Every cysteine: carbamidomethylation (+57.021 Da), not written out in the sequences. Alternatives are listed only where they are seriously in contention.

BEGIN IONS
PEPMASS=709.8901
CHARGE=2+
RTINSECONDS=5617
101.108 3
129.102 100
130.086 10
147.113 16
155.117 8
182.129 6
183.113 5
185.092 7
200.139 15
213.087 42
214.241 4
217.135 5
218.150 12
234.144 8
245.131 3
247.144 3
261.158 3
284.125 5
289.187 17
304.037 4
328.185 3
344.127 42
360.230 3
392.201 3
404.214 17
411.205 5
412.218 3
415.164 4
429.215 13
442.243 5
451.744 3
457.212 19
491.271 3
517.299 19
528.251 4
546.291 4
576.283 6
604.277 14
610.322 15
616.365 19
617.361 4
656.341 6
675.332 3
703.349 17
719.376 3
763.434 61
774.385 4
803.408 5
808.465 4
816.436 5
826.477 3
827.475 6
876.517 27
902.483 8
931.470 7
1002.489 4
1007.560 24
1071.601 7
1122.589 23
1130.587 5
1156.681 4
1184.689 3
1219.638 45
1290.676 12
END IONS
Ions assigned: y1 +K = 147.113, y2 +A = 218.150, y3 +A = 289.187, y4 +D = 404.214, y5 +I = 517.299, y6 +V = 616.365, y7 +F = 763.434, y8 +I = 876.517, y9 +M = 1007.560, y10 +D = 1122.589, y11 +P = 1219.638, y11^2 = 610.322, y12 +A = 1290.676, b2 +KA = 200.139, b4 +PD = 412.218, b6 +MI = 656.341, b7 +F = 803.408, b8 +V = 902.483, b8^2 = 451.744, b10 +ID = 1130.587, y1-H2O = 129.102, y1-NH3 = 130.086, b2-H2O = 182.129, b2-NH3 = 183.113, a1 = 101.108, PD-CO internal = 185.092, PD internal = 213.087, MI-CO internal = 217.135, MI internal = 245.131, FV internal = 247.144, IF internal = 261.158, APD internal = 284.125, VID internal = 328.185, PDM internal = 344.127, IFV internal = 360.230, MIF internal = 392.201, APDM internal = 415.164, PDMI internal = 457.212, MIFV internal = 491.271, PDMIF internal = 604.277, PDMIFV internal = 703.349
Hits:
1) KAPDMIFVIDAAK - very strong
Formula: C65H107N15O18S
Monoisotopic mass: 1417.7639 Da
Error: +1.2 ppm
Explained intensity: 85%
Protein match: Small ribosomal subunit protein uS2 (rpsB, A0AAI8QG63)
Position in protein: 154-166
Species: Helicobacter cinaedi

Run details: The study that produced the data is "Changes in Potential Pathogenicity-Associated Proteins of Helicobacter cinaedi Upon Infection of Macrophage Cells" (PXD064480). The sample was obtained from Helicobacter cinaedi CCUG 18818 = ATCC BAA-847. Experimental condition: strain: ATCC BAA-847. Proteins were digested with trypsin. The measurements were made on Q Exactive HF.